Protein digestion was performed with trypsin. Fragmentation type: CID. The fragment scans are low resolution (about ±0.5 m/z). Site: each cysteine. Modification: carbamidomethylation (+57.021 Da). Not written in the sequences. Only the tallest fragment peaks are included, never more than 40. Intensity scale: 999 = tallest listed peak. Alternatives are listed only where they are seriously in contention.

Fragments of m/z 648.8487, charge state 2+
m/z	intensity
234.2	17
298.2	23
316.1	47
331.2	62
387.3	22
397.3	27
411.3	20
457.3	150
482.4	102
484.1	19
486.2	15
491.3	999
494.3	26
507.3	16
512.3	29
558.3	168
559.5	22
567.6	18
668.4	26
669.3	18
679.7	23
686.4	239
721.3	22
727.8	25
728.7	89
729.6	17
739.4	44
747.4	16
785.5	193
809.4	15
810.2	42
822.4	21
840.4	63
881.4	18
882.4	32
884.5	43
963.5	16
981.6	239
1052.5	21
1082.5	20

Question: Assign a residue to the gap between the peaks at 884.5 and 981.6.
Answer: The spacing of 97.1 matches proline (P), whose residue mass is 97.1.

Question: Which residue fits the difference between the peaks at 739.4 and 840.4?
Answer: The distance between the peaks is 101.0, which fits the residue mass of threonine (T), 101.0.

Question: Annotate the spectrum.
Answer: 457.3 = y4+; 558.3 = y5+; 686.4 = y6+; 785.5 = y7+; 884.5 = y8+; 981.6 = y9+; 491.3 = y9++; 1082.5 = y10+; 316.1 = b3+; 512.3 = b5+; 739.4 = b7+; 840.4 = b8+; 668.4 = y6-H2O+; 963.5 = y9-H2O+; 482.4 = y9-H2O++; 298.2 = b3-H2O+; 494.3 = b5-H2O+; 721.3 = b7-H2O+; 822.4 = b8-H2O+; 559.5 = y5+ isotope

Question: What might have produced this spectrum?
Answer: DVTPVVQTPANR
Probability correct: 99%
Other contenders: none

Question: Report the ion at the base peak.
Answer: For m/z 491.3, the assignment is y9++: the last 9 residues (PVVQTPANR), charge 2+.

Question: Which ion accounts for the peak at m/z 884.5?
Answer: That peak, m/z 884.5, is y8+: the last 8 residues (VVQTPANR), charge 1+.